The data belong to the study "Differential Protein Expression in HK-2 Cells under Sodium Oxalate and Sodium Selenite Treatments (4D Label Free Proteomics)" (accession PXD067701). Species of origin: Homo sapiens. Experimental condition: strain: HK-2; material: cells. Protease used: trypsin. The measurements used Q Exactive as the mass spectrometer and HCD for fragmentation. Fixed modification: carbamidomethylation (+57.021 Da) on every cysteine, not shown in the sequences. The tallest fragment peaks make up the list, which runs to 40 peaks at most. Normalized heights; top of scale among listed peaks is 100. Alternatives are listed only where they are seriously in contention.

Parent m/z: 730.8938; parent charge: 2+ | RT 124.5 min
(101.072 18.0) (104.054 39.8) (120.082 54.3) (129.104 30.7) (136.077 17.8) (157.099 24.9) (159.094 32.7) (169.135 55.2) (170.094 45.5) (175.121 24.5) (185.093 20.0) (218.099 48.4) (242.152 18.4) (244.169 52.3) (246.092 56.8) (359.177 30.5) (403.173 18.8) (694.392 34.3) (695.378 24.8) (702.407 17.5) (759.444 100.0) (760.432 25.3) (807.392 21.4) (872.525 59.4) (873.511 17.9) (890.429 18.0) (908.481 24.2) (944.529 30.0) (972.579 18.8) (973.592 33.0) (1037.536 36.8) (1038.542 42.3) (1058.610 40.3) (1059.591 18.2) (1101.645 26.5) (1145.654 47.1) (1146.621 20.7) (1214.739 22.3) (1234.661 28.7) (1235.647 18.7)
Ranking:
#1 SPMSWIGSVDILR (99%)
PTMs: none
Monoisotopic mass: 1459.7493 Da
Precursor mass error: +16.2 ppm
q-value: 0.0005
Organism: Homo sapiens
Peptide ends: one end was not made by the enzyme
Fragment annotation: 759.44 [y7+]; 872.53 [y8+]; 1145.65 [y10+]; 1058.61 [y9+]; 104.05 [immonium M]; 159.09 [immonium W]; 157.10 [a2+]; 175.12 [y1+]; 185.09 [b2+]; 403.17 [b4+]